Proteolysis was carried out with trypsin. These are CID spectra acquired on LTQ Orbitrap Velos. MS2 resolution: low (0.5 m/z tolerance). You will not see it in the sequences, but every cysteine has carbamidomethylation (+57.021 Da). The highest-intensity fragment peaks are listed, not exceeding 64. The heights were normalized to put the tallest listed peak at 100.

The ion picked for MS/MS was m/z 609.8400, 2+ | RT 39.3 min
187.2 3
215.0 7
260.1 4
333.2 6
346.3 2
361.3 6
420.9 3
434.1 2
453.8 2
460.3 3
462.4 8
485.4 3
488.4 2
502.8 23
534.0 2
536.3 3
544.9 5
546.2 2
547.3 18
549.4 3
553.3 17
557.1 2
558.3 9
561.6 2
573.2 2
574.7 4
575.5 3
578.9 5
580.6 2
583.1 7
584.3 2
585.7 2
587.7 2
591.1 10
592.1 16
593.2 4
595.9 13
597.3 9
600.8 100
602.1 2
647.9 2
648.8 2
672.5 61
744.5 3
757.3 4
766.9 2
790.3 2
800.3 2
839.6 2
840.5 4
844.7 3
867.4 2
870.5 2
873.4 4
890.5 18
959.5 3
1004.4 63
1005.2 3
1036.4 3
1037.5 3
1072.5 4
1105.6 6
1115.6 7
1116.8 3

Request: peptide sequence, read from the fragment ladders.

A precursor at m/z 609.8400 with charge 2+ means a neutral mass of 1217.665 Da.

We read the y series from the C-terminus, starting from water plus a proton (19.018):
y2 260.1: +241.1 = possibly K/Q + L/I (order not shown)
y3 361.3: +101.2 = T
y4 462.4: +101.1 = T
y6 672.5: +210.1 = possibly L/I + P (order not shown)
y ion 890.5: +218.0 = possibly A + F, or A + M(+15.99), or M + S (order not shown)
y ion 1004.4: +113.9 = N
y ion 1105.6: +101.2 = T
What is left from the last y ion to MH+: 113.1 = L/I

b ions in order from the N-terminus, measured from a proton (1.007):
b2 215.0: +214.0 = possibly D + V, or L/I + T (order not shown)
b ion 547.3: +332.3 = residues not identified by this step
b ion 757.3: +210.0 = possibly L/I + P (order not shown)
b ion 959.5: +202.2 = possibly A + M, or D + S, or T + T (order not shown)
b ion 1072.5: +113.0 = L/I
Going from the last b ion to the whole peptide (MH+ minus water): 128.2 = K/Q

These steps get as far as LTN<gap 218.0><gap 210.0>TTL(K/Q), leaving the gaps open. Any L could be I.

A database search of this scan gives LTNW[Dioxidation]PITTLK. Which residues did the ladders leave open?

W[Dioxidation] weighs 218.069, for the gap of 218.0.
PI weighs 210.137, for the gap of 210.0.
Peptide mass: 1217.666 Da (calculated).

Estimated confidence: 0.90
Matched peaks: 187.2 = a2, 215.0 = b2, 260.1 = y2, 361.3 = y3, 462.4 = y4, 502.8 = y8²⁺, 547.3 = b4, 553.3 = y9²⁺, 558.3 = y5-NH3, 600.8 = parent-H2O²⁺, 672.5 = y6, 757.3 = b6, 840.5 = b7-H2O, 873.4 = y7-NH3, 890.5 = y7, 959.5 = b8, 1004.4 = y8, 1072.5 = b9, 1105.6 = y9